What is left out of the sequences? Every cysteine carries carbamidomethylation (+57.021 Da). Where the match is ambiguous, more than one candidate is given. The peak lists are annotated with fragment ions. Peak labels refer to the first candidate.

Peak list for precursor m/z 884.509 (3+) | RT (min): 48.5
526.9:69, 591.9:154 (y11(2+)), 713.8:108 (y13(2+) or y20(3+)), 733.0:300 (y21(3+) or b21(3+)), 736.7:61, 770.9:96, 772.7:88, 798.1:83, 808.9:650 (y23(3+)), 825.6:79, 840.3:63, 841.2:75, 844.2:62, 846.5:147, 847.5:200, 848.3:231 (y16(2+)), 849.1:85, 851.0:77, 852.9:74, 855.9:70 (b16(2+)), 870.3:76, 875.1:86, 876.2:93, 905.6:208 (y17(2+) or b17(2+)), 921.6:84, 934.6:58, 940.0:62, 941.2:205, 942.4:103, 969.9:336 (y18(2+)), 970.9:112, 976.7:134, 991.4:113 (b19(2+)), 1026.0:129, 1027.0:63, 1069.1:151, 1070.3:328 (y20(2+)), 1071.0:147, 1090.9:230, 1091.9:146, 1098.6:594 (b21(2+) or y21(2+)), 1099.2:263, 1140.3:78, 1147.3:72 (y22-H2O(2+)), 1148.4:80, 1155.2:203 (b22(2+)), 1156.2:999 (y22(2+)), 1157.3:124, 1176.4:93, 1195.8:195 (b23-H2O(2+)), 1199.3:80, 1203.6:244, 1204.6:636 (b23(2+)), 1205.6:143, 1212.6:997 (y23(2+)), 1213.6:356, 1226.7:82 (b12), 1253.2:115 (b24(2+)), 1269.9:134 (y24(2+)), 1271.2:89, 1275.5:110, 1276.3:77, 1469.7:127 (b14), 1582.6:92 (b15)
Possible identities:
#1 INLDGSIEDVAVKDLKVGDTLLVPK, probability 99%
Formula: C118H203N29O39; Theoretical neutral mass: 2650.4793 Da; Explained intensity: 58%; Bond coverage: 14 of 24; Protein: Cd2+/Zn2+-exporting ATPase (C8U37_105125, A0A2T5IN32); Position in protein: 125-149; Measured neutral mass: 2650.505 Da

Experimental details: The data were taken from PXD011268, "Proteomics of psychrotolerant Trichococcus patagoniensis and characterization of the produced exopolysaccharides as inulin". The sample was taken from Trichococcus patagoniensis. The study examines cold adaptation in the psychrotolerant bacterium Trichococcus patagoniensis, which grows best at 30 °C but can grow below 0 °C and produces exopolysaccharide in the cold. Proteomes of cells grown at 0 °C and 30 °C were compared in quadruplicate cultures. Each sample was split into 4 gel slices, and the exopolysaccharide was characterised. Sample conditions: strain: DSM 18806T; material: cells; treatment: growth at 0 °C; extract: French press lysate, in-gel tryptic digest; fraction: gel slice b. The peptides come from proteins digested with trypsin. Fragment spectra were generated by CID and measured on LTQ Orbitrap. Expect fragment mass errors of up to 0.5 m/z.